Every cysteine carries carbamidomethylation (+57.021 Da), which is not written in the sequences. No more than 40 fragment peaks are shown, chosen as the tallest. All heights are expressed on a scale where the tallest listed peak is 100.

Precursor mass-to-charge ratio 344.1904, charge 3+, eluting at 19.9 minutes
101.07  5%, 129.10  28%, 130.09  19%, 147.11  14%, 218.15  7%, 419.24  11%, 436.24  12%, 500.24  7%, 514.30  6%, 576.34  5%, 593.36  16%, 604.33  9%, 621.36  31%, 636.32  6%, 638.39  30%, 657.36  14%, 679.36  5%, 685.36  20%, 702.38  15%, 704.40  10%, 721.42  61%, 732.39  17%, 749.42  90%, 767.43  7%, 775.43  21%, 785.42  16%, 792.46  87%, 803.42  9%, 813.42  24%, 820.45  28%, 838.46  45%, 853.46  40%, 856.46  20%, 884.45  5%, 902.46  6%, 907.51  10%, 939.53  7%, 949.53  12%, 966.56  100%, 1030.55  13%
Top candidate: RM(+15.99)RGPAQAK, probability 0.90
Formula: C41H75N17O12S | Calculated monoisotopic mass: 1029.5502 Da | Precursor mass error: -0.8 ppm | Bonds covered: 4 of 8 | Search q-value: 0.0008 | Species: Homo sapiens | Measured neutral mass: 1029.549 Da | Order not shown by the fragments: R1-G4, P5-A6
Fragment annotation: imm Q (101.07), y1-18 (129.10), y1-17 (130.09), y1 (147.11), y2 (218.15), b4-17 (500.24), y5 (514.30), b6-64 (621.36), a6 (657.36), b6 (685.36), b7-64 (749.42), a7 (785.42), b7 (813.42), b8-64 (820.45), a8 (856.46), b8 (884.45), precursor (1030.55)

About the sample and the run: Organism: Homo sapiens. The sample: strain: Jurkat; material: cells; health: T-cell acute lymphoblastic leukemia; treatment: lysis with sodium deoxycholate; dose: 0.25% (w/v); extract: HLA class I immunoprecipitation (W6/32); fraction: pooled odd fractions. The workflow contained no protease digestion step. Instrument | Orbitrap Fusion Lumos.